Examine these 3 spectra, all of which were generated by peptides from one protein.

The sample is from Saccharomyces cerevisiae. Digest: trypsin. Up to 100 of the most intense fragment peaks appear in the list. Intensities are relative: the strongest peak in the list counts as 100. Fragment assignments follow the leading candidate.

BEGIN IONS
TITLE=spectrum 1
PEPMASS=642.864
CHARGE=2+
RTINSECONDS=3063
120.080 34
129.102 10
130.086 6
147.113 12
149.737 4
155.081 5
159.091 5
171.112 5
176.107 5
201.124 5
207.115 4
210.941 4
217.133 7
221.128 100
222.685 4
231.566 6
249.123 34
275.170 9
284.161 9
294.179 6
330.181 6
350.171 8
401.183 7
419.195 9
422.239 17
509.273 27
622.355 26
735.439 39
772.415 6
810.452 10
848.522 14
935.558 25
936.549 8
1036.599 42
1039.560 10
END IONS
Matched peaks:
| m/z | ion |
|---|---|
| 120.08 | imm F |
| 129.10 | y1-H2O |
| 130.09 | y1-NH3 |
| 147.11 | y1 |
| 201.12 | int SI |
| 221.13 | a2 |
| 249.12 | b2 |
| 275.17 | y2 |
| 350.17 | b3 |
| 419.20 | b4-H2O |
| 422.24 | y3 |
| 509.27 | y4 |
| 622.36 | y5 |
| 735.44 | y6 |
| 848.52 | y7 |
| 935.56 | y8 |
| 1036.60 | y9 |
Top hit: TFTSIILSFQK (prob. 99%)

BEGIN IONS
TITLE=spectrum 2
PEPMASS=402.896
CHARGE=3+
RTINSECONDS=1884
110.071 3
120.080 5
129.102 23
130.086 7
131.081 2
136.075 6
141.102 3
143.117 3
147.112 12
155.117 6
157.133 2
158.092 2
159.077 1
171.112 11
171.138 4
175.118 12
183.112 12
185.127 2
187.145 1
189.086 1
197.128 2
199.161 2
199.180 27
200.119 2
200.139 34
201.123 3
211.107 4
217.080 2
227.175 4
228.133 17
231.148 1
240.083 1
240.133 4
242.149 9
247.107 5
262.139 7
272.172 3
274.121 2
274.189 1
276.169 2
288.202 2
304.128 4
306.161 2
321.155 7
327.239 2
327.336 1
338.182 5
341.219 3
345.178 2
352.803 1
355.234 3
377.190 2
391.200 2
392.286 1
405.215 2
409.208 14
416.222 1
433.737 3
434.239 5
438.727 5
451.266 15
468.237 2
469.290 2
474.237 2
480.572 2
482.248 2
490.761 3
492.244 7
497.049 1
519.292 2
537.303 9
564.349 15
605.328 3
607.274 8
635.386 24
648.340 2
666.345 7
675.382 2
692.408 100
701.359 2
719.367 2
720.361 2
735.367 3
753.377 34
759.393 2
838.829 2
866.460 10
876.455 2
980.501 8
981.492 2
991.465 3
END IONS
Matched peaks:
| m/z | ion |
|---|---|
| 120.08 | imm F |
| 129.10 | y1-H2O |
| 130.09 | y1-NH3 |
| 147.11 | y1 |
| 199.18 | a2 |
| 227.18 | b2 |
| 262.14 | y2 |
| 341.22 | b3 |
| 345.18 | int SEK |
| 377.19 | y6(2+) |
| 391.20 | y3-H2O |
| 405.22 | int EKF |
| 409.21 | y3 |
| 433.74 | y7(2+) |
| 482.25 | y8-NH3(2+) |
| 490.76 | y8(2+) |
| 492.24 | int SEKF |
| 519.29 | y4-H2O |
| 537.30 | y4 |
| 648.34 | y5-H2O |
| 666.35 | y5 |
| 735.37 | y6-H2O |
| 753.38 | y6 |
| 866.46 | y7 |
| 980.50 | y8 |
Top hit: LINLSEKFDK (prob. 99%)

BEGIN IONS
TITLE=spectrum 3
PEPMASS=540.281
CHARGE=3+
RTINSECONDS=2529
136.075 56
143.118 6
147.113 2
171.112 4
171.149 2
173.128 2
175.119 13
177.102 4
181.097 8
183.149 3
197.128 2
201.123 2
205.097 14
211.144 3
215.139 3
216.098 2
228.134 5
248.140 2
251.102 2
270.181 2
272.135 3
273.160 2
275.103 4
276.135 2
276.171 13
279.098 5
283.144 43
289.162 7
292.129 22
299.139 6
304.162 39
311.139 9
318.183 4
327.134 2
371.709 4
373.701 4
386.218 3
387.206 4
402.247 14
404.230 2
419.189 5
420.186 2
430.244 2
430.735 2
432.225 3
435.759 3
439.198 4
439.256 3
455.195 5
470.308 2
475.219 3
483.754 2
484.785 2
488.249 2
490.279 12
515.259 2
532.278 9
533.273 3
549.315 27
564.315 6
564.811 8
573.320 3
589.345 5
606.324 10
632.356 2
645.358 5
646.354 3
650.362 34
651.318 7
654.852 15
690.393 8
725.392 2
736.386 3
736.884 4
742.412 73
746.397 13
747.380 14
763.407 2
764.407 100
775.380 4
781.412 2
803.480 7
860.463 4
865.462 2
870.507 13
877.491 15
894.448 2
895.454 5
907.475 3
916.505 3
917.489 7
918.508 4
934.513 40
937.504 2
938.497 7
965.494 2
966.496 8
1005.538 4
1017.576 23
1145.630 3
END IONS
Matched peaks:
| m/z | ion |
|---|---|
| 136.08 | imm Y |
| 175.12 | y1 |
| 283.14 | a2 |
| 304.16 | y2 |
| 311.14 | b2 |
| 371.71 | y6(2+) |
| 404.23 | int QFK |
| 419.19 | y3 |
| 435.76 | y7(2+) |
| 439.20 | int YQF |
| 439.26 | int PLID |
| 455.20 | int YYQ |
| 532.28 | y4 |
| 564.32 | y9-H2O(2+) |
| 564.81 | y9-NH3(2+) |
| 573.32 | y9(2+) |
| 645.36 | y5 |
| 654.85 | y10(2+) |
| 725.39 | y6-NH3 |
| 736.39 | y11(2+) |
| 736.88 | y11(2+) iso1 |
| 742.41 | y6 |
| 870.51 | y7 |
| 1017.58 | y8 |
| 1145.63 | y9 |
Top hit: FYYQFKPLIDER (prob. 99%)

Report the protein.
Midasin (MDN1, Q12019).